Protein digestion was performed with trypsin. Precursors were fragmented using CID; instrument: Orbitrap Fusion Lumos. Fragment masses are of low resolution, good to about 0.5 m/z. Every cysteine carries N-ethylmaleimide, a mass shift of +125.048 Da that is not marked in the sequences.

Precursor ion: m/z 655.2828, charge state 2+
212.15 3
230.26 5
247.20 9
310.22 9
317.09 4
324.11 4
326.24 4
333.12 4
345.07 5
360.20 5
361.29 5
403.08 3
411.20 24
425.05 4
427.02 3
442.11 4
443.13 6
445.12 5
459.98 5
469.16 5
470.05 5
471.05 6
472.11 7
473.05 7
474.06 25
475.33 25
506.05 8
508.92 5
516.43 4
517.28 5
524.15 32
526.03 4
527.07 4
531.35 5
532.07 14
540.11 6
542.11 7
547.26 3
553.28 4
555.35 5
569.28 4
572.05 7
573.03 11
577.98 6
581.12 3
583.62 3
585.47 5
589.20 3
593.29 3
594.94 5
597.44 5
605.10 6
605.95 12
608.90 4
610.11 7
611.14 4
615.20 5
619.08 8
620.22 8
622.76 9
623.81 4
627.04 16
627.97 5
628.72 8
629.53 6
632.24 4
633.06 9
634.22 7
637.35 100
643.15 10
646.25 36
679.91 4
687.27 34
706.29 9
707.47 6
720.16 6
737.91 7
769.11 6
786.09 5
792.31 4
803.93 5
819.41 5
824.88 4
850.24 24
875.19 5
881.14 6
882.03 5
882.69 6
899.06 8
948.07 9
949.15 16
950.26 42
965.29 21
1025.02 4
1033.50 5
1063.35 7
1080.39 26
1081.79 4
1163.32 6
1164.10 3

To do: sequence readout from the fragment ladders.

In neutral form, the 2+ precursor at m/z 655.2828 has a mass of 1308.551 Da.

y series from the C-terminal end, starting value H2O + H+ (19.018):
y2 310.22: +291.20 = maybe K/Q + Y; order not shown
y3 411.20: +100.98 = T
y4 524.15: +112.95 = L/I
y5 687.27: +163.12 = Y
y6 850.24: +162.97 = Y
y7 965.29: +115.05 = D
y8 1080.39: +115.10 = D
Delta (MH+ - last y): 229.17 = maybe D + N, or K/Q + T; order not shown

b series read N-terminus first; origin at a proton (1.007):
b(n) 345.07: +344.06 = a stretch that the mass alone does not identify
b(n) 459.98: +114.91 = D
b(n) 786.09: +326.11 = a gap consistent with Y + Y
b(n) 1163.32: +377.23 = a stretch that the mass alone does not identify
Gap between the last b ion and the whole peptide (MH+, less water): 128.23 = K/Q

The complement of y 310.22 lies 162.97 from b 1163.32: Y

Result: [gap 229.17]DDYYLTY(K/Q), incomplete where a mass is shown. Any L could be I.

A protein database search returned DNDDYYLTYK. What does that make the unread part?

229.17: DN, 229.070 by calculation
Calculated mass 1308.551 Da; observed 1308.551 Da.

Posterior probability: 0.99
Annotation: [(646.25, "precursor-H2O(2+)"), (687.27, "y5"), (524.15, "y4"), (1080.39, "y8"), (850.24, "y6"), (411.20, "y3"), (965.29, "y7"), (605.95, "b5-NH3"), (310.22, "y2"), (506.05, "y4-H2O"), (1063.35, "y8-NH3"), (769.11, "b6-NH3"), (1163.32, "b9"), (443.13, "b4-NH3"), (881.14, "b7-H2O"), (605.10, "b5-H2O"), (786.09, "b6"), (345.07, "b3"), (459.98, "b4"), (317.09, "a3"), (442.11, "b4-H2O")]